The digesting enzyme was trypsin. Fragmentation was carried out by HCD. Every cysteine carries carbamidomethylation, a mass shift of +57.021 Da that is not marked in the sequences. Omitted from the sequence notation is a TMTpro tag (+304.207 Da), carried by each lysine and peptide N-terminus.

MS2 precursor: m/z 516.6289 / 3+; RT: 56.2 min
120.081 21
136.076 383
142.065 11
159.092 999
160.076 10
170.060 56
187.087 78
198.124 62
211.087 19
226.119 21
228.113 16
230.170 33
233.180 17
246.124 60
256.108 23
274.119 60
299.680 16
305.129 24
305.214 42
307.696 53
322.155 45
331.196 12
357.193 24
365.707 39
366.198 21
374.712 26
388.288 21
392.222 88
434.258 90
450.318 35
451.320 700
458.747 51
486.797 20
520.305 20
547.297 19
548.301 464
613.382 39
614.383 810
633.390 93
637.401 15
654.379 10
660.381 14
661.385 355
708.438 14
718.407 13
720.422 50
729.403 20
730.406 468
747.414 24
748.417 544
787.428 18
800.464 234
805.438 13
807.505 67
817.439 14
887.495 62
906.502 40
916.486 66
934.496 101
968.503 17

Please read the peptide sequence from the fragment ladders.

In neutral form, the 3+ precursor at m/z 516.6289 has a mass of 1546.865 Da.

In the y series, reading runs from the C-terminus and begins at water plus a proton (19.018):
y1 451.320: +432.302 = K(+304.21)
y2 614.383: +163.063 = Y
y3 800.464: +186.081 = W
y4 887.495: +87.031 = S
The whole peptide (MH+) lies 660.38 above the last y ion, matching unidentified residues

b ions in order from the N-terminus, measured from a proton (1.007):
b1 434.258: +433.251 = E with the terminal +304.21
b2 548.301: +114.043 = N
b3 661.385: +113.084 = L/I
b4 748.417: +87.032 = S
b5 934.496: +186.079 = W
From: last b ion; to: whole peptide (MH+ - H2O); difference: 595.37 = possibly K(+304.21) + Y (order not shown)

The matched peptide reads ENLSWYK and has a calculated mass of 1546.864 Da. These steps cannot tell L from I.

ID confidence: 99%
Fragment assignments: imm Y at 136.076; imm W at 159.092; int. SW-CO at 246.124; int. SW-H2O at 256.108; int. SW at 274.119; cleaved tag at 305.214; y2^2 at 307.696; y3-NH3^2 at 392.222; b1 at 434.258; y1 at 451.320; a2 at 520.305; b2 at 548.301; y2 at 614.383; a3 at 633.390; b3 at 661.385; a4 at 720.422; b4-H2O at 730.406; b4 at 748.417; y3 at 800.464; y4 at 887.495; a5 at 906.502; b5-H2O at 916.486; b5 at 934.496